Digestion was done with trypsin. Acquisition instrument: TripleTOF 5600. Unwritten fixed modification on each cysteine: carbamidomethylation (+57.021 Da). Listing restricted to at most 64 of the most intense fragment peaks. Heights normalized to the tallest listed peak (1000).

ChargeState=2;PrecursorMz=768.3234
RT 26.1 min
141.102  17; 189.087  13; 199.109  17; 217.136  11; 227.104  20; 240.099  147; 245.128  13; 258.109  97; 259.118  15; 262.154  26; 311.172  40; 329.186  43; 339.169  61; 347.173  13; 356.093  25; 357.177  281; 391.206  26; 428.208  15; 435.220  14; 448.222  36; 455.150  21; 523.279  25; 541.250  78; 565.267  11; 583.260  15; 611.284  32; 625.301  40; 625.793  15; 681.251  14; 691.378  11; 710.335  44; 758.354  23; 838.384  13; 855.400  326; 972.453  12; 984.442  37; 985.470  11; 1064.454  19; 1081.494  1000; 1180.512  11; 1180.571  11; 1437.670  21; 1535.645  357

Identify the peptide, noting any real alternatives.
STS[+79.9663]VPEPFYGESR (confidence 0.95)

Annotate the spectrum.
262.154 → y2+
448.222 → y4+
611.284 → y5+
758.354 → y6+
855.400 → y7+
428.208 → y7++
984.442 → y8+
1081.494 → y9+
541.250 → y9++
1180.571 → y10+
189.087 → b2+
455.150 → b4+
681.251 → b6+
245.128 → y2-NH3+
838.384 → y7-NH3+
1064.454 → y9-NH3+
625.301 → y11-H3PO4++
258.109 → b3-H3PO4+
357.177 → b4-H3PO4+
1535.645 → prec+
199.109 → PE-CO internal
227.104 → PE internal

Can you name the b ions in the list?
b2, b4 and b6.

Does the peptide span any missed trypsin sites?
No.